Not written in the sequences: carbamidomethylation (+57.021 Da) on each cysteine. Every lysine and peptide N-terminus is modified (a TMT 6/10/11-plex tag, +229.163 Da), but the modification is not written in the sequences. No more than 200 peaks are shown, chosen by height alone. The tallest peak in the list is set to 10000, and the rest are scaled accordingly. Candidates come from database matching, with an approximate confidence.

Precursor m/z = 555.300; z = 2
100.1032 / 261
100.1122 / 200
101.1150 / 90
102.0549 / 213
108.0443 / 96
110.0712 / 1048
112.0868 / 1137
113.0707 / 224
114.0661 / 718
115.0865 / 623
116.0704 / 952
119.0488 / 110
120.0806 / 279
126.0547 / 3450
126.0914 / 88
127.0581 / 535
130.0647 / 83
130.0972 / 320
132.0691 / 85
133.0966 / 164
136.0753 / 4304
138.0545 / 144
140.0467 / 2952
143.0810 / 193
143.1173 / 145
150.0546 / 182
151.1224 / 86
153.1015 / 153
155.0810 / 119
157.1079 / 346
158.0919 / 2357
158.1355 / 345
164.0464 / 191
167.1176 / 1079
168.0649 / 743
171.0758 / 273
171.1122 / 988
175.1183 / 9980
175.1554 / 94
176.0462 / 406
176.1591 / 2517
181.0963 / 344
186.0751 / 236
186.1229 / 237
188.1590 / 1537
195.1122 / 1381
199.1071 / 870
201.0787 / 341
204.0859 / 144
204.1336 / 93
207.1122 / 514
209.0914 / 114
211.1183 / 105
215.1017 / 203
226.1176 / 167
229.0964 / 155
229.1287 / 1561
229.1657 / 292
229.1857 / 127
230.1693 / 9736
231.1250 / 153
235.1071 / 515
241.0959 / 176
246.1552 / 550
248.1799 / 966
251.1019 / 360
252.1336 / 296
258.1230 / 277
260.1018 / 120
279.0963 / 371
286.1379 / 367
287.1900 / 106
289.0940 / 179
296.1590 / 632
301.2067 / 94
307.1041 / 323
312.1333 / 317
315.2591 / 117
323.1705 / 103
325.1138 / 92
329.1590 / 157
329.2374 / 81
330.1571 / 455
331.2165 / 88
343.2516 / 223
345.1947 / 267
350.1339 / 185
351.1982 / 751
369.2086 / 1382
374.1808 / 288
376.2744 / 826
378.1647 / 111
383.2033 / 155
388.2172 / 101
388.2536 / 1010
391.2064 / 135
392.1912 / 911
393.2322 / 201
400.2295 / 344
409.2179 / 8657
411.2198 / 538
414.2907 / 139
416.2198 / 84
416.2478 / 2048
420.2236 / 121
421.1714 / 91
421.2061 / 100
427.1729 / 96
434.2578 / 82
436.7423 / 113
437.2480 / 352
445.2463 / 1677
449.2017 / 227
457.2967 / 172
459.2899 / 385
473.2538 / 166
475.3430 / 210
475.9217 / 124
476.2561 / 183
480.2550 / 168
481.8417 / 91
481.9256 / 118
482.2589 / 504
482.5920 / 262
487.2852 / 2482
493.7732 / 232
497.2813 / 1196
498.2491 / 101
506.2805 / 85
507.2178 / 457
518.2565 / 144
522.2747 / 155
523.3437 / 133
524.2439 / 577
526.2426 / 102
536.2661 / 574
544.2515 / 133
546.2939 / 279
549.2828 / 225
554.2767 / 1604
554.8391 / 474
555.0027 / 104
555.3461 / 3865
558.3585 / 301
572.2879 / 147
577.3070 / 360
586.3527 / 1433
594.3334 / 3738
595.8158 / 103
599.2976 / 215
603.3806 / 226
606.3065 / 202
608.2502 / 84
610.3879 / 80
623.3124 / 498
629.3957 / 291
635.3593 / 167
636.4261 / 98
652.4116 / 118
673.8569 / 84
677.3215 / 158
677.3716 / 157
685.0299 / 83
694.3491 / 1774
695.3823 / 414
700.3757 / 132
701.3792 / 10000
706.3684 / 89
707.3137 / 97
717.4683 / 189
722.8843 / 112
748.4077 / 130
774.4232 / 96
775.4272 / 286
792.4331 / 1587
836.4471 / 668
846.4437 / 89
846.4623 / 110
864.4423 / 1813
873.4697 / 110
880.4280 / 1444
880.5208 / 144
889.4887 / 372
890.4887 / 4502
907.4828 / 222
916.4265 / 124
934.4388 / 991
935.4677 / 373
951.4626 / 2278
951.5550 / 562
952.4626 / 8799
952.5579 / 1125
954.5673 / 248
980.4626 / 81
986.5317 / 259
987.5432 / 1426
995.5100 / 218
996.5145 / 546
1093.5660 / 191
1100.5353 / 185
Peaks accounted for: 112.0868 (Imm-R-NH3); 136.0753 (Imm-Y); 143.1173 (internal AV-CO); 157.1079 (y1-H2O); 158.0919 (y1-NH3); 171.1122 (internal AV); 175.1183 (y1); 207.1122 (internal YA-CO); 215.1017 (internal VD); 229.1287 (y2-NH3); 230.1693 (tag ion); 235.1071 (internal YA); 246.1552 (y2); 251.1019 (internal DY-CO); 279.0963 (internal DY); 286.1379 (internal AVD); 350.1339 (internal DYA); 378.1647 (internal VDY); 388.2536 (a1); 391.2064 (y3-H2O); 392.1912 (y3-NH3); 409.2179 (y3); 416.2478 (b1); 449.2017 (internal AVDY); 459.2899 (a2); 487.2852 (b2); 507.2178 (y4-NH3); 524.2439 (y4); 546.2939 (prec-H2O++); 558.3585 (a3); 586.3527 (b3); 623.3124 (y5); 677.3215 (y6-NH3); 694.3491 (y6); 701.3792 (b4); 836.4471 (a5); 864.4423 (b5)
Peptide: WAVDYAR (confidence 99%)
PTMs: only the fixed ones
Calculated mass: 1108.5868 Da
Bonds covered: 6 of 6
Stretches of unproven order: none

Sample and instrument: The sample is from Nematostella vectensis. Experimental condition: material: decellularized mesoglea (extracellular matrix). Enzyme: trypsin. What were the spectra measured on? Q Exactive.